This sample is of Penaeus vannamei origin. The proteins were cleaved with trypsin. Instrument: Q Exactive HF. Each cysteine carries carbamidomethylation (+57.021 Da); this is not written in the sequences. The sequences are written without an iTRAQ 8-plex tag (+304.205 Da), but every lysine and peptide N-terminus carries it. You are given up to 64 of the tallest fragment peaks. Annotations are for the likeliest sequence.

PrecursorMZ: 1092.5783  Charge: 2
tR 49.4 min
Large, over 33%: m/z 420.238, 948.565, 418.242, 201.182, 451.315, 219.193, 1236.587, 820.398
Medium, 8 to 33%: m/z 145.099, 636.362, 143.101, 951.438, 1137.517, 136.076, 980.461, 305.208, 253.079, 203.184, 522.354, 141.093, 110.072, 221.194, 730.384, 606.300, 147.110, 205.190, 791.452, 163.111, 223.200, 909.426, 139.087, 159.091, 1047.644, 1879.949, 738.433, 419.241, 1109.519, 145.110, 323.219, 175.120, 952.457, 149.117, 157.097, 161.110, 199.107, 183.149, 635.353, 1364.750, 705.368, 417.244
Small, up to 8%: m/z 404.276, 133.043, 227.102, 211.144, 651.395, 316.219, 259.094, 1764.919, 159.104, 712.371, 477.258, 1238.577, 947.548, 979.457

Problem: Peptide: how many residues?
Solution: It has 14 residues.

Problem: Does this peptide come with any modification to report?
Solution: Yes, the peptide bears deamidation on N1.

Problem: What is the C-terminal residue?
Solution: Lysine (K).

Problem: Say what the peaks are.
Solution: 451.315 is y1, 522.354 is y2, 651.395 is y3, 738.433 is y4, 948.565 is y6, 1047.644 is y7, 1364.750 is y9, 1764.919 is y13, 420.238 is b1, 477.258 is b2, 606.300 is b3, 705.368 is b4, 820.398 is b5, 951.438 is b6, 1137.517 is b7, 1236.587 is b8, 1109.519 is a7, 159.091 is imm W

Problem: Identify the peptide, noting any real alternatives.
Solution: N(deam)GEVDMWVPLSEAK
How sure: high, 99%
Other candidates: none in contention

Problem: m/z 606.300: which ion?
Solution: The identity of the m/z 606.300 peak is b3: the first 3 residues (NGE), charge 1+.

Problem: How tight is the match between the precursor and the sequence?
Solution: Calc. m/z 1092.5770, error +1.2 ppm.

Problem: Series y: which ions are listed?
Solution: y1, y2, y3, y4, y6, y7, y9 and y13.

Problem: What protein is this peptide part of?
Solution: Extended synaptotagmin-like protein 2a (C7M84_018903, A0A3R7P7N6), residues 497 to 510.